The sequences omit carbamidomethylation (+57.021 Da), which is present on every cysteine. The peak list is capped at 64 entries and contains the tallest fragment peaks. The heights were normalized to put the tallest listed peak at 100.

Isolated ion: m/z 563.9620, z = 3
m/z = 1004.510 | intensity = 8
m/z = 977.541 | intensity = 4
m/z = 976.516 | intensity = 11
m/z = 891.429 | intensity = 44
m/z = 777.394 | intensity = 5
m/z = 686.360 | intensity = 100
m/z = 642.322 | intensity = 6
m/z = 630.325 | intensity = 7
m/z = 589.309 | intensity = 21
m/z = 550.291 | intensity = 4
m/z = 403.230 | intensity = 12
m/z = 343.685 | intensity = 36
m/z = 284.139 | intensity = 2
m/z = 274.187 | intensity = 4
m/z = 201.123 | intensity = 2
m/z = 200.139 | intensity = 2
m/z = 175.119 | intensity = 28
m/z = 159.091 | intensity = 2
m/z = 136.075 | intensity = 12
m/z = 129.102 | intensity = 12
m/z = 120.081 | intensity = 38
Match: STGREVFNLPWLDR
Match confidence: 99%
Other possibilities: none
Mods: none | Elemental formula: C76H116N22O22 | Precursor error: +0.4 ppm | Cleavages seen: 7 of 13 | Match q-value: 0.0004 | Source protein: Anhydro-N-acetylmuramic acid kinase (anmK, Q88QQ4) | Protein's organism: Pseudomonas putida
Ion assignments:
120.08	immonium F
159.09	immonium W
175.12	y1
284.14	int(PW)
343.69	y5^2
403.23	y3
589.31	y4
630.33	b6
686.36	y5
777.39	b7
891.43	b8
976.52	a9
1004.51	b9

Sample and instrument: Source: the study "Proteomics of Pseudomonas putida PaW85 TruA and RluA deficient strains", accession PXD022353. Taxonomy: Pseudomonas putida KT2440. Conditions of this sample: strain: PaW85 (KT2440 isogenic); material: whole cells; genotype: wild type; medium: M9 glucose + casamino acids; time: mid-log phase. Digestion enzyme: trypsin. The measurements were made on LTQ Orbitrap XL.